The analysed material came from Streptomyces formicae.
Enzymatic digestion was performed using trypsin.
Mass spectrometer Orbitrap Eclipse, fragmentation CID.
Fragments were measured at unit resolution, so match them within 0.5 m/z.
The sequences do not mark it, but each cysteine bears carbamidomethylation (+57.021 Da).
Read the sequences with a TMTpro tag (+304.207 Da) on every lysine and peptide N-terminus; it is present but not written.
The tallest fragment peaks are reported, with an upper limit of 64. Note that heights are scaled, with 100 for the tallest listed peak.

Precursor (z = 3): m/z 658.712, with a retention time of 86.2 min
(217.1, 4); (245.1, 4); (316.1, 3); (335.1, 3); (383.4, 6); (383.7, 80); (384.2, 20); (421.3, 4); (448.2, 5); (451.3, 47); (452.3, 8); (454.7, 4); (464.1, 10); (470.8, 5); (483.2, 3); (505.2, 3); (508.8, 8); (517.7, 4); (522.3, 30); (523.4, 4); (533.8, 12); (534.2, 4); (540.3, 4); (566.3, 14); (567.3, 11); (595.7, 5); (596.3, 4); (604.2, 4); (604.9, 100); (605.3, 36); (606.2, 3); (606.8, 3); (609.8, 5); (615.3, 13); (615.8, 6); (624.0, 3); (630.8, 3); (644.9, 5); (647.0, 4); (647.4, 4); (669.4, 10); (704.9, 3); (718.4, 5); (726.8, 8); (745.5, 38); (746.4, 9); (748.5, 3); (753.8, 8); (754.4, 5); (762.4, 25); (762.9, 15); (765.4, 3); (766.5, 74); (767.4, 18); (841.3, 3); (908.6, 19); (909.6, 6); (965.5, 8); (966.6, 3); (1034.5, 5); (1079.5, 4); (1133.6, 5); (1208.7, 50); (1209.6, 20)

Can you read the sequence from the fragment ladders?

Neutral precursor mass: 1973.114 Da, from m/z 658.712 at charge 3+.

From the C-terminus, the y series, with water plus one proton (19.018) as its origin:
y1 451.3: +432.3 = K(+304.21)
y2 522.3: +71.0 = A
y3 669.4: +147.1 = F
y4 766.5: +97.1 = P
Step from the last y ion to MH+: 1207.6 = a gap, left open

b series | from N-terminus | start H+ (1.007):
b? 745.5: +744.5 = a gap, left open
b? 908.6: +163.1 = Y
b? 965.5: +56.9 = G
b? 1079.5: +114.0 = N
b? 1208.7: +129.2 = E

Partial sequence: <744.5>YGNEPFAK.

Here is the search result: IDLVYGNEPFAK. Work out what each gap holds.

744.5 = [TMTpro]-IDLV (calculated 744.471)
Peptide mass: 1973.112 Da (calculated).

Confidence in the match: almost certain
Assignments: 383.7: y4++, 448.2: y5++, 451.3: y1, 452.3: y1 13C, 522.3: y2, 523.4: y2 13C, 533.8: y7++, 540.3: b7++, 604.9: b8++, 615.3: y8++, 669.4: y3, 745.5: b4, 746.4: b4 13C, 748.5: y4-H2O, 753.8: b11-H2O++ or b11-NH3++, 762.4: b11++, 766.5: y4, 767.4: y4 13C, 908.6: b5, 909.6: b5 13C, 965.5: b6, 966.6: b6 13C, 1079.5: b7, 1208.7: b8, 1209.6: b8 13C